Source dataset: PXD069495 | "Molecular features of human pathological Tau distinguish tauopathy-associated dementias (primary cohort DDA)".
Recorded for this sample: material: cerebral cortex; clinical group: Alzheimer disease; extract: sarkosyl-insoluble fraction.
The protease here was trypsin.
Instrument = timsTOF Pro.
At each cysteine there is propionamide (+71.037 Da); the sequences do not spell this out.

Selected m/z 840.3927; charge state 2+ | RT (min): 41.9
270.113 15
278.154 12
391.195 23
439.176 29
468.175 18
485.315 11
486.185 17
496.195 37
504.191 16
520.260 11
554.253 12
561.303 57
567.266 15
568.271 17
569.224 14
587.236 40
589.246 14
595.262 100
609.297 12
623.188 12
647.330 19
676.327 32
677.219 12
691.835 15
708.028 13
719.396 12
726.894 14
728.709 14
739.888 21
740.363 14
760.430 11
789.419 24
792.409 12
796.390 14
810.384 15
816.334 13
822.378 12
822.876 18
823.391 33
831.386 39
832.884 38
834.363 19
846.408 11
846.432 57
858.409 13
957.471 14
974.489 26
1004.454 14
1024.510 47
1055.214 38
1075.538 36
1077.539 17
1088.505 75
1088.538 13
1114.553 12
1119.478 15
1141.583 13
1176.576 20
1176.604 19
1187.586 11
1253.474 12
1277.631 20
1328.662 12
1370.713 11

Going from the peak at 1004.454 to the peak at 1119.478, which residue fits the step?
Difference 115.024, in line with aspartate (D) (residue mass 115.027).

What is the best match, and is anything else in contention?
TDGETTTQGLDGLSER
Conf.: very strong, 99%

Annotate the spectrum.
391.195 → y3
561.303 → y5
676.327 → y6
789.419 → y7
846.432 → y8
974.489 → y9
1075.538 → y10
1176.576 → y11
1277.631 → y12
504.191 → b5
1004.454 → b10
1119.478 → b11
957.471 → y9-NH3
486.185 → b5-H2O
587.236 → b6-H2O
816.334 → b8-H2O
831.386 → precursor-H2O^2